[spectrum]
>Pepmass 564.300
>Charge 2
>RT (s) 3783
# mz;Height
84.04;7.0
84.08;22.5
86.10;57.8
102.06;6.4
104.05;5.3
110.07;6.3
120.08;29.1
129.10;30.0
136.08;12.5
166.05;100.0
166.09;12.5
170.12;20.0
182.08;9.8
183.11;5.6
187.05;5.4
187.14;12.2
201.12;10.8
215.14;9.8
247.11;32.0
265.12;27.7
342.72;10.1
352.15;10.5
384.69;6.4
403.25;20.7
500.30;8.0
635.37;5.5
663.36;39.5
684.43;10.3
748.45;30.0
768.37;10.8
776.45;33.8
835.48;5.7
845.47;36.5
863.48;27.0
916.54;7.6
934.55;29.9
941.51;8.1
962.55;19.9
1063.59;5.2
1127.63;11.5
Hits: {"RVFPYISVM[Oxidation]": "99%"}
Modified residues: oxidation on M9
Molecular formula: C53H82N12O13S
Calculated mass: 1126.5845 Da
Share of listed intensity explained: 72%
Backbone bonds with an ion: 6 of 8
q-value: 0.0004
Protein match: Vesicular integral-membrane protein VIP36 (LMAN2, Q12907)
Position in protein: 172-180
Species: Homo sapiens
Observed mass: 1126.585 Da
Marked peaks:
mz,ion
86.10,Imm-L/I
102.06,y1-CH4SO
104.05,Imm-M
120.08,Imm-F
136.08,Imm-Y
166.05,y1
201.12,y2-CH4SO
247.11,y2-H2O
265.12,y2
352.15,y3
403.25,b3
500.30,b4
635.37,a5
663.36,b5
748.45,a6
776.45,b6
835.48,a7
845.47,b7-H2O
863.48,b7
934.55,a8
962.55,b8

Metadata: Species in the dataset: Homo sapiens and Human immunodeficiency virus 1. The study examines how HLA-C*12:02-restricted CD8+ T cells select an HIV-1 Pol escape mutant (PolV472A) and how KIR2DL2+ NK cells recognise cells infected with it. HLA class I immunopeptidomes were profiled from CD4.221-C*12:02 cells infected with wild-type NL4-3 or the PolV472A mutant virus, each sample split into odd and even HPLC fraction pools. Data were acquired on peptides that had not been treated with a protease. Instrument used: Q Exactive HF.